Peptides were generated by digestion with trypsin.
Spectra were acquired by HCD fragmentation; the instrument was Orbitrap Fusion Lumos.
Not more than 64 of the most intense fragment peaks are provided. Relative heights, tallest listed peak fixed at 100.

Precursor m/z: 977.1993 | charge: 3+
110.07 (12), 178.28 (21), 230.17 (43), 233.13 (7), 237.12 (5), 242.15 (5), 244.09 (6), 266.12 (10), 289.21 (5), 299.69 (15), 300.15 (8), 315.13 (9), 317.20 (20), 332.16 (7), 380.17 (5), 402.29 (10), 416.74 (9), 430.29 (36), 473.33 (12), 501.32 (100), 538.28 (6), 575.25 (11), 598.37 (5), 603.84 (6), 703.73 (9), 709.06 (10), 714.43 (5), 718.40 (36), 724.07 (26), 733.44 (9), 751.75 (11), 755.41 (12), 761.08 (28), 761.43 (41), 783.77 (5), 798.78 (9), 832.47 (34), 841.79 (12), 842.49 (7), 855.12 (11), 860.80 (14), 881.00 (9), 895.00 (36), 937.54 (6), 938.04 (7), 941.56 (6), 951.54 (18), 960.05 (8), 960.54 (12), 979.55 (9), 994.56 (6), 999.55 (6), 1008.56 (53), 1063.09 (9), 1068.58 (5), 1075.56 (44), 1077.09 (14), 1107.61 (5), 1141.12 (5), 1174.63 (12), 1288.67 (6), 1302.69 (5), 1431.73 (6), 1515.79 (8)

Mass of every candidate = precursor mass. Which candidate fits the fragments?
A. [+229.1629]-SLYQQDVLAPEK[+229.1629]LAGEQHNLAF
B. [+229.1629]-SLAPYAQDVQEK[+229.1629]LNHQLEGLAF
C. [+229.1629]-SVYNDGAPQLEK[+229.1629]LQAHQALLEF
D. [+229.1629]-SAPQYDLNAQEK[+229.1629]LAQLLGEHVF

The answer is B. Matches (b and y ions) = 3 for A, 17 for B, 3 for C and 2 for D.

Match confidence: very high
Fragment ions: 110.07: immonium H, 230.17: intact tag, 237.12: y2, 242.15: int QL, 244.09: int QD, 266.12: int HQ, 289.21: a1, 300.15: int LEG, 315.13: int AQD, 317.20: b1, 332.16: int APY, 380.17: int NHQ, 402.29: a2, 430.29: b2, 473.33: a3, 501.32: b3, 575.25: int PYAQD, 598.37: b4, 714.43: int VQEK[+229.1629], 733.44: a5, 761.43: b5, 832.47: b6, 895.00: b12++, 951.54: b13++, 960.54: b7, 999.55: b14-H2O++, 1008.56: b14++, 1068.58: b15-NH3++, 1075.56: b8, 1077.09: b15++, 1141.12: b16++, 1174.63: b9, 1302.69: b10, 1431.73: b11